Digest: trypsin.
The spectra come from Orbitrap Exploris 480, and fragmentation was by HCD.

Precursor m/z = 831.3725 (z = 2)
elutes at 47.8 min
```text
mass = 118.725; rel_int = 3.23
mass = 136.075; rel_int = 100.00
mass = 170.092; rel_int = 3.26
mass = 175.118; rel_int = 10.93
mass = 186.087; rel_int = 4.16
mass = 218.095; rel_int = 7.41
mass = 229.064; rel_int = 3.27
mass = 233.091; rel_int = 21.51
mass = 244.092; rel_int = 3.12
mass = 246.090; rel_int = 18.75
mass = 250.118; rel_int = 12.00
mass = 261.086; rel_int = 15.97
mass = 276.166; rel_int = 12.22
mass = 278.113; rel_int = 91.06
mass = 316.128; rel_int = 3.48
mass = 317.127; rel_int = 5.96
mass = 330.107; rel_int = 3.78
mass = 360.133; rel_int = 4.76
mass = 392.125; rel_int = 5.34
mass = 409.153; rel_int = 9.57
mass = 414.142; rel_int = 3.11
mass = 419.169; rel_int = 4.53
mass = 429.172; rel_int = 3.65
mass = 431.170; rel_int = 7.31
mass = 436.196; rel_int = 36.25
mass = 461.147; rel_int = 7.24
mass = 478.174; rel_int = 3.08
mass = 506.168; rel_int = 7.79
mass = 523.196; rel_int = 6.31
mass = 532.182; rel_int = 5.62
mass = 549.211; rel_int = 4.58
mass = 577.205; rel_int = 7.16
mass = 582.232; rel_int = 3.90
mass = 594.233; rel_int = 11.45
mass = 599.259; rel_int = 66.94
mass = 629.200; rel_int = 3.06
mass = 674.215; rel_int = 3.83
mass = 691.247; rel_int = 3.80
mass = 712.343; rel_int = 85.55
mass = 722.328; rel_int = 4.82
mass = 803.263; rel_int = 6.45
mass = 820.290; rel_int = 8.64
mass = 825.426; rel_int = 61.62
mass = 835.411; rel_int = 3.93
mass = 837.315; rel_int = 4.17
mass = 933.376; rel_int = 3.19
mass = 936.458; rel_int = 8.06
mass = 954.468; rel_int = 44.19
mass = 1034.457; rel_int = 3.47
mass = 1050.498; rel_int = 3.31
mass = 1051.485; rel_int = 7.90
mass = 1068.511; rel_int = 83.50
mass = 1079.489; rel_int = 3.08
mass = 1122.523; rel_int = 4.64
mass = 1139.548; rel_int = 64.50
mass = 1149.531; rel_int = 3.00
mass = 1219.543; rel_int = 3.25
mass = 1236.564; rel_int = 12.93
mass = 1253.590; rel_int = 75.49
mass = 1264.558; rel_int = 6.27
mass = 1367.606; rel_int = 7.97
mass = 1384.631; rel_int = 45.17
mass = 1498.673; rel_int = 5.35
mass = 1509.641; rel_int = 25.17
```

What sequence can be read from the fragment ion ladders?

The 2+ precursor ion, m/z 831.3725, has neutral mass 1660.730 Da.

Starting from water plus a proton (19.018), the y series reads from the C-terminus:
y1 175.118: +156.100 = R
y2 276.166: +101.048 = T
y3 436.196: +160.030 = C(+57.02)
y4 599.259: +163.063 = Y
y5 712.343: +113.084 = L/I
y6 825.426: +113.083 = L/I
y7 954.468: +129.042 = E
y8 1068.511: +114.043 = N
y9 1139.548: +71.037 = A
y10 1253.590: +114.042 = N
y11 1384.631: +131.041 = M
y12 1498.673: +114.042 = N
Beyond the last y ion, up to the whole peptide (MH+): 163.06 = Y

The b ladder begins at 1.007 (a proton) and is read from the N-terminus:
b2 278.113: +277.106 = a gap (could be N + Y, in either order)
b3 409.153: +131.040 = M
b4 523.196: +114.043 = N
b5 594.233: +71.037 = A
b7 837.315: +243.082 = a gap (could be D + Q, or E + N, or G + W, in either order)

YNMNANEILYC(cam)TR is the matched peptide, and its calculated mass is 1660.734 Da. Note that the steps do not separate L from I.

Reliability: confident
Fragment matches:
mz,ion
136.075,imm(Y)
278.113,b2
712.343,y5
1068.511,y8
1253.590,y10
599.259,y4
1139.548,y9
825.426,y6
1384.631,y11
954.468,y7
436.196,y3
246.090,internal NM
261.086,b2-NH3
1236.564,y10-NH3
276.166,y2
250.118,a2
594.233,b5
175.118,y1
409.153,b3
820.290,b7-NH3
936.458,y7-H2O
1367.606,y11-NH3
1051.485,y8-NH3
506.168,b4-NH3
218.095,internal NM-CO
431.170,internal NMNA
577.205,b5-NH3
523.196,b4
317.127,internal MNA
1498.673,y12
392.125,b3-NH3
360.133,internal NMN
1122.523,y9-NH3
419.169,y3-NH3
837.315,b7
186.087,internal NA
582.232,y4-NH3
691.247,b6-NH3
429.172,internal NANE
1050.498,y8-H2O
933.376,b8-NH3
244.092,internal NE